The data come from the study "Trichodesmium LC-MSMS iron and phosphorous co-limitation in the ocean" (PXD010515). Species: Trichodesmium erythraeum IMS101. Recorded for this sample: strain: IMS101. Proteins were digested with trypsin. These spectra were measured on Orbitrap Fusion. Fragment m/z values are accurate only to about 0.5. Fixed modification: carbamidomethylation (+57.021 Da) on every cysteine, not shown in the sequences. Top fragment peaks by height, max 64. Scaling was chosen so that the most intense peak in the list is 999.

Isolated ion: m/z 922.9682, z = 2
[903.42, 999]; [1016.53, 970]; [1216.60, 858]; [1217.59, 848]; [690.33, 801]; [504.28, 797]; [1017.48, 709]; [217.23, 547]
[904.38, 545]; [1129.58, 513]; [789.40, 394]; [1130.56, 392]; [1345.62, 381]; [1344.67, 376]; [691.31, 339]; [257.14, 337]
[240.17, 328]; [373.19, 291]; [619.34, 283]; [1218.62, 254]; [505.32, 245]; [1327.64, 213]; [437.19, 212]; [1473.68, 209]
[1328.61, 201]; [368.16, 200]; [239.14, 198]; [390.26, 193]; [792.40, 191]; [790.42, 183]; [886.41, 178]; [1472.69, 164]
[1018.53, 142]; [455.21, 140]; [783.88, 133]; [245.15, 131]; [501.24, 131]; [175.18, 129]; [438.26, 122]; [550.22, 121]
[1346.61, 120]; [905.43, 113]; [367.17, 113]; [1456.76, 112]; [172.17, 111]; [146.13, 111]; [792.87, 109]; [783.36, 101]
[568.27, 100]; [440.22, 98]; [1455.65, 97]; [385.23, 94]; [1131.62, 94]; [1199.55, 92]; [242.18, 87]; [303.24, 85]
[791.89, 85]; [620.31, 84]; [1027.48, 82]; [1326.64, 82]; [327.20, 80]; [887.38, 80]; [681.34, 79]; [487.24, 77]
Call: MIQQQSLLNVADNSGAR
Confidence: confident
Mods: none
Calculated mass: 1843.9210 Da
Error: +0.4 ppm
Bond coverage: 14 of 16
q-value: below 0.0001
Protein's organism: Trichodesmium erythraeum
Fragment assignments:
[903.42, 999] "y9"; [1016.53, 970] "y10"; [1216.60, 858] "y12"; [1217.59, 848] "unassigned"; [690.33, 801] "y7"; [504.28, 797] "y5"; [1017.48, 709] "y10 13C"; [217.23, 547] "a2"
[904.38, 545] "y9 13C"; [1129.58, 513] "y11"; [789.40, 394] "y8"; [1130.56, 392] "y11 13C"; [1345.62, 381] "y13 13C"; [1344.67, 376] "y13"; [691.31, 339] "y7 13C"; [257.14, 337] "unassigned"
[240.17, 328] "unassigned"; [373.19, 291] "b3"; [619.34, 283] "y6"; [1218.62, 254] "unassigned"; [505.32, 245] "y5 13C"; [1327.64, 213] "y13-NH3"; [437.19, 212] "unassigned"; [1473.68, 209] "unassigned"
[1328.61, 201] "y13-NH3 13C"; [368.16, 200] "unassigned"; [239.14, 198] "unassigned"; [390.26, 193] "y4"; [792.40, 191] "unassigned"; [790.42, 183] "y8 13C"; [886.41, 178] "y9-NH3"; [1472.69, 164] "y14"
[1018.53, 142] "unassigned"; [455.21, 140] "unassigned"; [783.88, 133] "unassigned"; [245.15, 131] "b2"; [501.24, 131] "b4"; [175.18, 129] "y1"; [438.26, 122] "unassigned"; [550.22, 121] "unassigned"
[1346.61, 120] "unassigned"; [905.43, 113] "unassigned"; [367.17, 113] "unassigned"; [1456.76, 112] "unassigned"; [172.17, 111] "unassigned"; [146.13, 111] "unassigned"; [792.87, 109] "unassigned"; [783.36, 101] "unassigned"
[568.27, 100] "unassigned"; [440.22, 98] "unassigned"; [1455.65, 97] "b13"; [385.23, 94] "unassigned"; [1131.62, 94] "unassigned"; [1199.55, 92] "y12-NH3"; [242.18, 87] "unassigned"; [303.24, 85] "y3"
[791.89, 85] "unassigned"; [620.31, 84] "y6 13C"; [1027.48, 82] "unassigned"; [1326.64, 82] "y13-H2O"; [327.20, 80] "unassigned"; [887.38, 80] "y9-NH3 13C"; [681.34, 79] "unassigned"; [487.24, 77] "y5-NH3"